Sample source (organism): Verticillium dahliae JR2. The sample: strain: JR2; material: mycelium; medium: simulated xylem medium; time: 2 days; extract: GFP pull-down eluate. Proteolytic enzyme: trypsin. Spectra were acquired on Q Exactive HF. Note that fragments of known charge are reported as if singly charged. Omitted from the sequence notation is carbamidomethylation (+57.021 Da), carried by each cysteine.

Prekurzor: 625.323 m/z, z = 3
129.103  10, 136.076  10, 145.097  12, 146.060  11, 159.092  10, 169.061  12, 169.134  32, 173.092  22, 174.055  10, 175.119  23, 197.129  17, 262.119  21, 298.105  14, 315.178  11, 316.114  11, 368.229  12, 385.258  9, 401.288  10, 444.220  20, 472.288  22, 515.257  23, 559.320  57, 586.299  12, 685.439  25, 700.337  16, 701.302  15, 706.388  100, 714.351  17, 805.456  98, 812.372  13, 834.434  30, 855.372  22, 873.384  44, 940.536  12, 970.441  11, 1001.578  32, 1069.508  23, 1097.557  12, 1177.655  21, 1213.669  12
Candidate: ATGNTHTW[Trp->Kynurenin]PVVFSSPIR
How sure: 80%
Neutral mass: 1872.947 Da
Fragment matches: 175.119 y1+, 385.258 y3+, 472.288 y4+, 559.320 y5+, 706.388 y6+, 805.456 y7+, 1001.578 y9+, 173.092 b2+, 873.384 b8+, 970.441 b9+, 1069.508 b10+, 368.229 y3-NH3+, 855.372 b8-H2O+, 145.097 a2+, 169.134 int. PV-CO, 197.129 int. PV, 159.092 imm. W